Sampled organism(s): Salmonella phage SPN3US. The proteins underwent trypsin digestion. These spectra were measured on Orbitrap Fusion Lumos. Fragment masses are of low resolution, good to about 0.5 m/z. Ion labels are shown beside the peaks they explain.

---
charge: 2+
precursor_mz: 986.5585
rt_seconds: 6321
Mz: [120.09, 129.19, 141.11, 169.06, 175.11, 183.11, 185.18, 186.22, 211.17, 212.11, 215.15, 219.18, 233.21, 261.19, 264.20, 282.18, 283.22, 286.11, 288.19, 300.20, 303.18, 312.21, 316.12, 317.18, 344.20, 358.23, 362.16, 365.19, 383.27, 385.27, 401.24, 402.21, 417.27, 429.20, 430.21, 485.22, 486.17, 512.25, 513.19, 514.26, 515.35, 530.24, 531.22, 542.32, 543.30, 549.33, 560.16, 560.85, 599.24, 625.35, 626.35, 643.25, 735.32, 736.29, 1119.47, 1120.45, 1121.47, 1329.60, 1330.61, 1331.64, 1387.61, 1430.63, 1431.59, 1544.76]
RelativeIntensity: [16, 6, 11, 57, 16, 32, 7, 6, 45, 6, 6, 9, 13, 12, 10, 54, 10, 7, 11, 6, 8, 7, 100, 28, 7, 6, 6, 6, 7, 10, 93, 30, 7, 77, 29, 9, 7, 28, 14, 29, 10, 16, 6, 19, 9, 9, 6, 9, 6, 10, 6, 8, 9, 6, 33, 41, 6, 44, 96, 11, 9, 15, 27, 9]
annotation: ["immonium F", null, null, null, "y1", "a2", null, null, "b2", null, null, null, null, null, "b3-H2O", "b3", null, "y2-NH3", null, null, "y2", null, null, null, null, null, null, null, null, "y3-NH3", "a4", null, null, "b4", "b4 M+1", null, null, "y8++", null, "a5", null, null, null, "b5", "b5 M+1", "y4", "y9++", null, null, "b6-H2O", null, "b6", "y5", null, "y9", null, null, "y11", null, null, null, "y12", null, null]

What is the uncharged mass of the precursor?
1971.102 Da, found by subtracting 1.00728 from the m/z and multiplying the difference by 2.

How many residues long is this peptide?
Length: 17 residues.

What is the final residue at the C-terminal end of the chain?
R, arginine.

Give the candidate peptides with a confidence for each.
LPAFITPLPSSLWFVQR, confident